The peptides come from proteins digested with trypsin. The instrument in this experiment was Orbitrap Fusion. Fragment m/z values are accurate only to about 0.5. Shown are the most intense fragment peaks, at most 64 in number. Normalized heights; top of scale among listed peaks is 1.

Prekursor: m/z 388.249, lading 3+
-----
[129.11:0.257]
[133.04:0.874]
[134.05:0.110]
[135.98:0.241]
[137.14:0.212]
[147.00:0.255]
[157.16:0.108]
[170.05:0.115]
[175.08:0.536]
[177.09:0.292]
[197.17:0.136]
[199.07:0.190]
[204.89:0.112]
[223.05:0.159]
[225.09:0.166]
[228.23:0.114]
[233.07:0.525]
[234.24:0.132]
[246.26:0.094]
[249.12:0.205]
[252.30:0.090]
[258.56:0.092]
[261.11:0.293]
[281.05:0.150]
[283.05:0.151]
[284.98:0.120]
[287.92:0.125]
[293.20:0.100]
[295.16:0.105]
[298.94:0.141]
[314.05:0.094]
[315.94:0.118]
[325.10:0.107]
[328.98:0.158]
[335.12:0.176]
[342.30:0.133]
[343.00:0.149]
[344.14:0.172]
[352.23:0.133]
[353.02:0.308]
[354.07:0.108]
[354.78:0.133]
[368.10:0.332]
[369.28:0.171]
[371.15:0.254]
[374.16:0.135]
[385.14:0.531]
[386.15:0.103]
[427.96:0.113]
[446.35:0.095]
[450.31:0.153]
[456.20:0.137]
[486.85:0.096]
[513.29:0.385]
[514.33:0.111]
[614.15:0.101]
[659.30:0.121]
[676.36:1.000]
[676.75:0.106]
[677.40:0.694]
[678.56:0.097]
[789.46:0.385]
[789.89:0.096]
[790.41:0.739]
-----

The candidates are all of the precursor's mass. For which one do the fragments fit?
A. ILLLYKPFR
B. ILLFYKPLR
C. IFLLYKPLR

Candidate C. Matched ions (b and y): 1 for A, 6 for B and 9 for C.

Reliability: 0.99
Marked peaks: {"y5": 676.36, "y1": 175.08, "y3": 385.14, "a2": 233.07, "y4": 513.29, "y6": 789.46, "b2": 261.11, "imm Y": 135.98, "b3": 374.16, "y4 13C": 514.33, "y3 13C": 386.15}